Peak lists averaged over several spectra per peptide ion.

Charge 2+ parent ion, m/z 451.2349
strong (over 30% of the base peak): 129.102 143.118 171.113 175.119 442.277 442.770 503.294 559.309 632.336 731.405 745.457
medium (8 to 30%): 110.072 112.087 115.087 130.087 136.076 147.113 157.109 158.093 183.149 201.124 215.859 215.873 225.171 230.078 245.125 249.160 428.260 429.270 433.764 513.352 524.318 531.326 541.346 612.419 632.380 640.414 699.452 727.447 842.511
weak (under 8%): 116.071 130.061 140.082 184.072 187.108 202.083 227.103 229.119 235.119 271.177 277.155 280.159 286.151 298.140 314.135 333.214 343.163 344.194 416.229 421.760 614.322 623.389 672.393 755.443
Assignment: NDLPESVK
Match confidence: fairly confident, 90%
Lower-ranked matches: -
Modified residues: none; Calculated monoisotopic mass: 900.4553 Da; Intensity explained: 13%; Bond coverage: 4 of 7
Ion assignments: 129.102 [y1-H2O], 559.309 [y5], 230.078 [b2], 147.113 [y1], 130.087 [y1-NH3], 333.214 [y3], 672.393 [y6], 280.159 [y5^2+], 202.083 [a2], 343.163 [b3]

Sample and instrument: The sample analysed here came from Escherichia coli. The fragments were produced by HCD.